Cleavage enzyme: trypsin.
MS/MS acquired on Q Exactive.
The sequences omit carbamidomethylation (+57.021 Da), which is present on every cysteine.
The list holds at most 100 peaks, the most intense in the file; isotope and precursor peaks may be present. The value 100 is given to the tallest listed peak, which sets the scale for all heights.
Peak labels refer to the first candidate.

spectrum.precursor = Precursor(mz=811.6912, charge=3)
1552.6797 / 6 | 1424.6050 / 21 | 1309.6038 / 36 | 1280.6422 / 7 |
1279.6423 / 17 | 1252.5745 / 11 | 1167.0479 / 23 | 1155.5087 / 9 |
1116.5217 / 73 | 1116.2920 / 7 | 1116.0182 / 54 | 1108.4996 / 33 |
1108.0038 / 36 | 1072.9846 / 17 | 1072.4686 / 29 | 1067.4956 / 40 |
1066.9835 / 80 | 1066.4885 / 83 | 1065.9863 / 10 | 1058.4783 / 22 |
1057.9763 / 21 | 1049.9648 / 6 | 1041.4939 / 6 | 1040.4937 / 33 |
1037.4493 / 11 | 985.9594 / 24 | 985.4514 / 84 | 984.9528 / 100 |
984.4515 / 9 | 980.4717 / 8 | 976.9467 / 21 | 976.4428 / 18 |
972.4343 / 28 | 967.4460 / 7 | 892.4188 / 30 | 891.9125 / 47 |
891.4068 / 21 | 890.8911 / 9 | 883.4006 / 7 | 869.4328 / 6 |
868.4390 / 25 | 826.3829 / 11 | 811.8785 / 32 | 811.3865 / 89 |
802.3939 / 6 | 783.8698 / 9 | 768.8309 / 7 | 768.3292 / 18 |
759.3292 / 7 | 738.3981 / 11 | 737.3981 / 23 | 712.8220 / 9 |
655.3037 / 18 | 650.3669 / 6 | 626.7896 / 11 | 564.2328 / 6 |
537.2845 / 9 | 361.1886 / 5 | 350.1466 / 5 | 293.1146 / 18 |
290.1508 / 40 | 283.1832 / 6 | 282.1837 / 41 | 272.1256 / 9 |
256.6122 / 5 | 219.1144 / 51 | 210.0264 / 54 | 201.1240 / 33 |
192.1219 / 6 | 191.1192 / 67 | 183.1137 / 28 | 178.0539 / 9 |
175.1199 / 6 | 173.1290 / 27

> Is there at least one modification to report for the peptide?
Yes. Reportable: deamidation on N13.

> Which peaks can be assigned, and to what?
868.4390 (y7); 1040.4937 (y9); 1155.5087 (y10); 1252.5745 (y11); 626.7896 (y11++); 1309.6038 (y12); 655.3037 (y12++); 1424.6050 (y13); 712.8220 (y13++); 1552.6797 (y14); 826.3829 (y15++); 890.8911 (y16++); 972.4343 (y17++); 1072.4686 (y19++); 1108.0038 (y20++); 219.1144 (b2); 290.1508 (b3); 361.1886 (b4); 768.3292 (y14-NH3++); 191.1192 (a2); 272.1256 (internal AAE); 192.1219 (a2 isotope); 768.8309 (y14-NH3++ isotope); 1041.4939 (y9 isotope); 1108.4996 (y20++ isotope)

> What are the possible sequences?
1) AFAAEYEVQDGPN(deam)GDGEMFTRK [98%]

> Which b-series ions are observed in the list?
b2, b3 and b4.

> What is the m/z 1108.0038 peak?
m/z: 1108.0038 | Ion: y20++ | Description: the last 20 residues (AAEYEVQDGPNGDGEMFTRK), charge 2+

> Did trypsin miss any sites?
1 (after R21).

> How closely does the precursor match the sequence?
Using the theoretical m/z of 811.6936, one obtains an error of -3.0 ppm.